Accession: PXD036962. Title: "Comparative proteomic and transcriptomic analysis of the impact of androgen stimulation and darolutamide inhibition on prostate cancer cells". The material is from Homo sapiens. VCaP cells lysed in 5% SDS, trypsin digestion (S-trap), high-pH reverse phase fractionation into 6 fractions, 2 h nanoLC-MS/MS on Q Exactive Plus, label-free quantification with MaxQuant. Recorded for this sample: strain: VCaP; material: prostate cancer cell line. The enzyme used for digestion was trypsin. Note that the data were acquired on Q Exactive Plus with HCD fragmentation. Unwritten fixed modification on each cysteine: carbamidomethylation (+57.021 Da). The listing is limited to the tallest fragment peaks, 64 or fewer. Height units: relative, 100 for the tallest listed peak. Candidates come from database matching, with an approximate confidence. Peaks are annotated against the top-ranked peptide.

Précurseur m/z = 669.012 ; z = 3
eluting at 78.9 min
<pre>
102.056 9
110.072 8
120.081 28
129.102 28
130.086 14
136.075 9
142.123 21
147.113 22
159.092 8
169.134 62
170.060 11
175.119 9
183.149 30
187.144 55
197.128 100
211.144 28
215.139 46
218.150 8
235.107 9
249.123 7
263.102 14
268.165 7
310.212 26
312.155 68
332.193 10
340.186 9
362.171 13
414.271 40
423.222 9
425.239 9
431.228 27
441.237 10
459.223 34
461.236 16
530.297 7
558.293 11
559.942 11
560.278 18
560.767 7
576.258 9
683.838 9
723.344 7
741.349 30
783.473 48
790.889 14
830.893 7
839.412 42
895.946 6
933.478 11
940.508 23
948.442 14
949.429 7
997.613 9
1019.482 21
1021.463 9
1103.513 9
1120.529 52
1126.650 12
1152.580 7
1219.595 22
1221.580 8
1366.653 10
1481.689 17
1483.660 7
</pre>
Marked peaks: 102.056 immonium E, 120.081 immonium F, 129.102 y1-H2O, 130.086 y1-NH3, 147.113 y1, 183.149 LP-CO internal, 187.144 a2, 197.128 b2-H2O, 211.144 LP internal, 215.139 b2, 218.150 y2, 235.107 DF-CO internal, 263.102 DF internal, 310.212 b3-H2O, 312.155 PVD internal, 332.193 y3, 362.171 y6++, 425.239 LPVD internal, 459.223 PVDF internal, 461.236 y4, 558.293 PVDFV internal, 559.942 y15+++, 560.278 y15+++ 13C, 560.767 y10++, 576.258 y5, 683.838 y12++, 741.349 y13++, 790.889 y14++, 830.893 y15-NH3++, 839.412 y15++, 895.946 y16++, 948.442 y8, 1019.482 y9, 1120.529 y10, 1219.595 y11, 1366.653 y12, 1481.689 y13
Best match: ITLPVDFVTAD(-18.01)KFDENAK
Confidence: strong, 85%
Not ruled out: -
Modified residues: dehydration on D11
Molecular formula: C92H141N21O29
Monoisotopic mass: 2004.0204 Da
Matched intensity: 68%
Bonds covered: 15 of 17
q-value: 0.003
Species: Homo sapiens